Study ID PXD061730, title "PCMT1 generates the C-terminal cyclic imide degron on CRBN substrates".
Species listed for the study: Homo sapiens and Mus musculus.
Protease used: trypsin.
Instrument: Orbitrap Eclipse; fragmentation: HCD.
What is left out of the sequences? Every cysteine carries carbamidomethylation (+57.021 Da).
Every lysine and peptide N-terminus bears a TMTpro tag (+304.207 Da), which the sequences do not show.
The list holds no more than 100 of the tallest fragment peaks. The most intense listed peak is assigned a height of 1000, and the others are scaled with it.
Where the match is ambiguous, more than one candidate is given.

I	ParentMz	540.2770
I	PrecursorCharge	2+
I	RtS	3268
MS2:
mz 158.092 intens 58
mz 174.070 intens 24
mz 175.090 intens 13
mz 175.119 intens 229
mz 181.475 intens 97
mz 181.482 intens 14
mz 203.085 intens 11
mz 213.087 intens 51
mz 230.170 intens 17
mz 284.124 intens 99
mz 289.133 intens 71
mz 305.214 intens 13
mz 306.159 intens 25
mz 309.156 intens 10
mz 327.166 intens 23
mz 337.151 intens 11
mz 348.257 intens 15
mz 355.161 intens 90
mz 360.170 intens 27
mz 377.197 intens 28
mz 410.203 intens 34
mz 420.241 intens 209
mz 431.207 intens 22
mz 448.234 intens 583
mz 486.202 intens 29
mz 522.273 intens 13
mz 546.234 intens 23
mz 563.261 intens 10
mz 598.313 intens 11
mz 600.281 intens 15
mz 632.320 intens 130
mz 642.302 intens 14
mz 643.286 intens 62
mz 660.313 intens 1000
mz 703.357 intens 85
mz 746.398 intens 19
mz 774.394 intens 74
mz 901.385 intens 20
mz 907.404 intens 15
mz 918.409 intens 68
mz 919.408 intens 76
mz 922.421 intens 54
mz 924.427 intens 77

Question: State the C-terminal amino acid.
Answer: R, arginine.

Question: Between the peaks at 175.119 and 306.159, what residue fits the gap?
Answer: The peaks are 131.040 apart, matching methionine (M) with residue mass 131.040.

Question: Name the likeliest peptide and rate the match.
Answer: DPDAAMR, 99%

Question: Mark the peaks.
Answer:
158.092,y1-NH3
175.090,int. AM-CO
175.119,y1
203.085,int. AM
213.087,int. PD
284.124,int. PDA
289.133,y2-NH3
305.214,whole tag
306.159,y2
355.161,int. PDAA
360.170,y3-NH3
377.197,y3
420.241,b1
431.207,y4-NH3
448.234,y4
486.202,int. PDAAM
546.234,y5-NH3
563.261,y5
632.320,b3
642.302,y6-H2O
643.286,y6-NH3
660.313,y6
703.357,b4
746.398,a5
774.394,b5

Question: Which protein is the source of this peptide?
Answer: SLIT-ROBO Rho GTPase-activating protein 3 (SRGAP3, O43295, Homo sapiens), residues 1020 to 1026; it is shared, with other genes numbering 1.

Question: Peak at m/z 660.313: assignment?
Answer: m/z: 660.313 | Ion: y6 | Description: the last 6 residues (PDAAMR), charge 1+

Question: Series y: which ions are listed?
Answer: y1, y2, y3, y4, y5 and y6.

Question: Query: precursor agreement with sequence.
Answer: Calculated m/z 540.2774 implies an error of -0.7 ppm.